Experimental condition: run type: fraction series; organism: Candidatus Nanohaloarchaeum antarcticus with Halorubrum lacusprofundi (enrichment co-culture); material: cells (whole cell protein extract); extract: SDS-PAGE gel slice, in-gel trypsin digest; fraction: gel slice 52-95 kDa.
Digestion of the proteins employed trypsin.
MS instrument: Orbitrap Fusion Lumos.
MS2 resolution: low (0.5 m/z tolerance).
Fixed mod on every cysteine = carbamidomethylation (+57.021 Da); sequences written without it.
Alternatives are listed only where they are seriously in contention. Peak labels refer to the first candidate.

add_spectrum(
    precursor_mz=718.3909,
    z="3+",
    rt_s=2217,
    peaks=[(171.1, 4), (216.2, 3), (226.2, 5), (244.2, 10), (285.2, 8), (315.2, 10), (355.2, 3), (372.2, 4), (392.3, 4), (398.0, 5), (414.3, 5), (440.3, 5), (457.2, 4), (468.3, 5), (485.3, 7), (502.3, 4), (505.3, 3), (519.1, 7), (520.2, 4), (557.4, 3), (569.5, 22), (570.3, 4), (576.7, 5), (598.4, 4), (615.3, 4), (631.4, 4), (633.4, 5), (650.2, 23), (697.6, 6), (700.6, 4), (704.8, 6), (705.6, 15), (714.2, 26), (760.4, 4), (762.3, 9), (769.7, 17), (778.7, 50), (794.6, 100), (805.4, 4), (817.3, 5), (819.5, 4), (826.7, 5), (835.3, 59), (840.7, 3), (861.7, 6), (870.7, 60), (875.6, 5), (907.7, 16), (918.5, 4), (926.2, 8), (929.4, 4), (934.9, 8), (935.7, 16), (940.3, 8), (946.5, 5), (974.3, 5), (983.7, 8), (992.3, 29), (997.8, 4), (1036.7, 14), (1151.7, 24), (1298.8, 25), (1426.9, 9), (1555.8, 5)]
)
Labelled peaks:
569.5,y(5)
697.6,y(6)
794.6,y(7)
398.0,y(7)++
907.7,y(8)
1036.7,y(9)
1151.7,y(10)
576.7,y(10)++
1298.8,y(11)
650.2,y(11)++
1426.9,y(12)
714.2,y(12)++
1555.8,y(13)
778.7,y(13)++
835.3,y(14)++
870.7,y(15)++
934.9,y(16)++
992.3,y(17)++
171.1,b(2)
285.2,b(3)
414.3,b(4)
485.3,b(5)
598.4,b(6)
769.7,y(13)-H2O++
861.7,y(15)-H2O++
926.2,y(16)-H2O++
468.3,b(5)-NH3
457.2,a(5)
Ranked matches:
1) GINEALEQFDEIPKPVVVR (99%)
Precursor error: -0.9 ppm | Intensity explained: 73% | Backbone bonds with an ion: 13 of 18 | Residues whose order the peaks leave open: G1-I2, P15-R19